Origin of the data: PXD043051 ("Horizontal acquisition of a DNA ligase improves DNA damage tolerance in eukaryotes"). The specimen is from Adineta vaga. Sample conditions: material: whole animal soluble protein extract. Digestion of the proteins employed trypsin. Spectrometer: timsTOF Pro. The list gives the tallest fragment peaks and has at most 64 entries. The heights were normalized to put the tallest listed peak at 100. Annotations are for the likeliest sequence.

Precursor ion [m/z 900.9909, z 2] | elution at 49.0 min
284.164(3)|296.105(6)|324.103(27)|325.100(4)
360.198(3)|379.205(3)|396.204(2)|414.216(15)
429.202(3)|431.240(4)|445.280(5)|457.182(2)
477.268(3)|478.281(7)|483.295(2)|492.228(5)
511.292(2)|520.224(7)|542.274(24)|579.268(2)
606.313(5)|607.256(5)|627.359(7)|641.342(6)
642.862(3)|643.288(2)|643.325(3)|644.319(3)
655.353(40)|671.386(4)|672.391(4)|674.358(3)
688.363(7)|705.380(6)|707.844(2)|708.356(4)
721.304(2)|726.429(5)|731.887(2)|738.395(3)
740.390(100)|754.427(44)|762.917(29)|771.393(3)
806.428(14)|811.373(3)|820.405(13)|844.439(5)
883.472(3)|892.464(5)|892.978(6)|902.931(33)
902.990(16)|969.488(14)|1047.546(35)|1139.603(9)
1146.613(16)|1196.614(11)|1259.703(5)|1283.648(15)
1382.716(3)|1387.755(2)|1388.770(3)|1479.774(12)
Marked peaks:
ion	m/z
y_4	445.28
y_6 +NE	688.36
y_9 +PYV	1047.55
y_10 +V	1146.61
y_11 +I	1259.70
y_12 +Q	1387.76
y_13^2 +H	762.92
y_14^2 +Y	844.44
b_3 +IYH	414.22
b_4 +Q	542.27
b_5 +I	655.35
b_6 +V	754.43
b_13^2	771.39
b_3-18	396.20
a_5	627.36
a_6	726.43
prec-17^2	892.46
int(HQIV)	478.28
y_12+i	1388.77
Best match: IYHQIVPYVNENALK (prob. 0.99)
Chemical formula: C84H129N21O23; Theoretical neutral mass: 1799.9570 Da; Precursor error: +5.7 ppm; Intensity explained: 40%; Bonds covered: 9 of 14; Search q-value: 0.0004; Measured neutral mass: 1799.967 Da; Residues the ladder does not order: P7-V9, N10-E11, N12-A13, L14-K15